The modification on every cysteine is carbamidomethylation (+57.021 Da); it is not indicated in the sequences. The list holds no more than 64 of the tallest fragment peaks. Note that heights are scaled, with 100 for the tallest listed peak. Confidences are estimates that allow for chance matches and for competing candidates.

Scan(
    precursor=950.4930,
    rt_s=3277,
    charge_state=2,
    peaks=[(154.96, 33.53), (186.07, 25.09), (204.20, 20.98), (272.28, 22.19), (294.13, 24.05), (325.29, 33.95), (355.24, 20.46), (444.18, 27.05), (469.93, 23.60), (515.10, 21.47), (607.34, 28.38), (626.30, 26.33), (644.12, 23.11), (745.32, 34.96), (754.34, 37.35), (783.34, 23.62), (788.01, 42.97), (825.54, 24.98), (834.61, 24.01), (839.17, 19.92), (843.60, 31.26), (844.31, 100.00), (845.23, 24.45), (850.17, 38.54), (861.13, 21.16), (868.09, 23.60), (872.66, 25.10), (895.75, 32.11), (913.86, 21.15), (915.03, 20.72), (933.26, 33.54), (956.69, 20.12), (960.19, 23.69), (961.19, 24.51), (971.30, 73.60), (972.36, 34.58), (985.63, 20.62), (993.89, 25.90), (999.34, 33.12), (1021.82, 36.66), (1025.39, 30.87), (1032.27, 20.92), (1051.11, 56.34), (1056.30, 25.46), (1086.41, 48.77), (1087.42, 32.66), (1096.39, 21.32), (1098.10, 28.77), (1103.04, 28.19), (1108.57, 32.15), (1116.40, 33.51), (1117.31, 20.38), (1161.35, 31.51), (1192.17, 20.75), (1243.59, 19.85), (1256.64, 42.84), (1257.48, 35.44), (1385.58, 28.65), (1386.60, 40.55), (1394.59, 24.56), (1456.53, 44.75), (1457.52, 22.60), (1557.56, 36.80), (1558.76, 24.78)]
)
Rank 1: ITQTAEGLDPENYLSIK[Label:13C(6)15N(2)], probability 99%
Error: -0.1 ppm | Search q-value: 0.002 | Order not shown by the fragments: I1-T2, G7-L8, P10-E11, N12-L14, S15-I16
Fragment annotation: 154.96 -> y1; 355.24 -> y3; 444.18 -> b4; 515.10 -> b5; 626.30 -> b6-H2O; 644.12 -> b6; 745.32 -> y6; 843.60 -> y15^2; 971.30 -> y8; 972.36 -> y8 isotope; 1086.41 -> y9; 1087.42 -> y9 isotope; 1256.64 -> y11; 1257.48 -> y11 isotope; 1385.58 -> y12; 1456.53 -> y13; 1457.52 -> y13 isotope; 1557.56 -> y14; 1558.76 -> y14 isotope

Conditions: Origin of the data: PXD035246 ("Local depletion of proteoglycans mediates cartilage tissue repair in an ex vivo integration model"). Organism(s): Sus scrofa domesticus. Enzyme: trypsin. Acquisition details: instrument Orbitrap Fusion Lumos, fragmentation HCD. Fragments were measured at unit resolution, so match them within 0.5 m/z.